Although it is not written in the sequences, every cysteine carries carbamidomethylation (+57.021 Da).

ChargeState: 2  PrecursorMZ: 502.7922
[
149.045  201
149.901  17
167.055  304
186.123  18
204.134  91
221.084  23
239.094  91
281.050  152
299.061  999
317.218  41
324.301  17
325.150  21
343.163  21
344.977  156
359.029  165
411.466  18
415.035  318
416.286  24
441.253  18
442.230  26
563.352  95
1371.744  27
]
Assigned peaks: 317.22 (y3+ +VAK), 416.29 (y4+ +V), 563.35 (y5+ +F), 442.23 (b5+)
Suggested sequence: EAGLAFVVAK - very likely
Elemental formula: C47H77N11O13 | Error: -0.4 ppm | Share of listed intensity explained: 7% | Bond coverage: 3 of 9 | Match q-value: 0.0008 | From protein: Aminomethyltransferase (gcst-1, Q22968) | Protein positions: 281-290 | Protein's organism: Caenorhabditis elegans | Specificity: one end was not made by the enzyme

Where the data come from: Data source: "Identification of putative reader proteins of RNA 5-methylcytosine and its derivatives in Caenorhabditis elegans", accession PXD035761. Sample: Caenorhabditis elegans. Protease used: trypsin. MS instrument: Q Exactive. Multiply charged fragments may be listed at their singly charged m/z, since the data were charge-deconvoluted.